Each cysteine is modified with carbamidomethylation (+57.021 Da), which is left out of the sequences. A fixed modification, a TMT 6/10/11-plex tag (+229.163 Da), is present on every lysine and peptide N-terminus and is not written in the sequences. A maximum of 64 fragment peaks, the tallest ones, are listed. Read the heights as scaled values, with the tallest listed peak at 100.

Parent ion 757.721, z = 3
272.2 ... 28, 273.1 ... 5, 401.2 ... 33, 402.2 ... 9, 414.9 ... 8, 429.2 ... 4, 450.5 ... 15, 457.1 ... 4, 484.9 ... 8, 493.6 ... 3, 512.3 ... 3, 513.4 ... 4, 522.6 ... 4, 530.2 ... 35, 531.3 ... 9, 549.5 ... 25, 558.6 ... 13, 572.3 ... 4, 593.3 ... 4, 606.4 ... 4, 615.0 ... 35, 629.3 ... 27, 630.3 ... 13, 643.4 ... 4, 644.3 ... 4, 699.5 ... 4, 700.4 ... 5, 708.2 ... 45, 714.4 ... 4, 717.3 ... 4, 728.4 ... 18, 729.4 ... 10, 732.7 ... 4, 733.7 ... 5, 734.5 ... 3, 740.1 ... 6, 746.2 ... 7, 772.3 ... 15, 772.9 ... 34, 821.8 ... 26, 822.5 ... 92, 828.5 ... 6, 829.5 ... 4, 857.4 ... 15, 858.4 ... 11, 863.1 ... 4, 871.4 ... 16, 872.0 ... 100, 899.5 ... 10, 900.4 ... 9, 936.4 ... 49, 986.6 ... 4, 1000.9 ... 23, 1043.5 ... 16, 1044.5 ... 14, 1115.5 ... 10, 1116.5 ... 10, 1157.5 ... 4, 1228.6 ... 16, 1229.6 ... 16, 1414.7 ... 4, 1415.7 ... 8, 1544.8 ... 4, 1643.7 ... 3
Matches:
1) PSSAQQASELWEVVEEPR (prob. 0.99)
Elemental formula: C96[13C]4H156N25[15N]O34
Theoretical neutral mass: 2270.1382 Da
Explained intensity: 60%
Cleavages seen: 13 of 17
Order not shown by the fragments: P1-A4, P17-R18
Peak annotations: 272.2 y2, 401.2 y3, 530.2 y4, 629.3 y5, 728.4 y6, 857.4 y7, 429.2 y7++, 1043.5 y8, 643.4 y10++, 572.3 b4, 700.4 b5, 828.5 b6, 899.5 b7, 450.5 b7++, 986.6 b8, 1115.5 b9, 558.6 b9++, 1228.6 b10, 615.0 b10++, 1414.7 b11, 708.2 b11++, 772.3 b12++, 821.8 b13++, 871.4 b14++, 936.4 b15++, 1000.9 b16++, 512.3 y4-H2O, 549.5 b9-H2O++, 402.2 y3 isotope, 531.3 y4 isotope, 630.3 y5 isotope, 729.4 y6 isotope, 858.4 y7 isotope, 1044.5 y8 isotope

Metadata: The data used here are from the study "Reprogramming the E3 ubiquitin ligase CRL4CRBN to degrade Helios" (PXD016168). The sample was sourced from Homo sapiens. Recorded for this sample: run type: fraction series; strain: Jurkat; material: cells; health: T-cell acute lymphoblastic leukemia cell line; time: 4 hours; tmt channels: vehicle (DMSO) x3, ALV1 1 µM, ALV2 1 µM; fraction: 1. The digesting enzyme was trypsin. Fragmentation was carried out by CID, with Orbitrap Fusion Lumos as the instrument. Fragment m/z values are accurate only to about 0.5.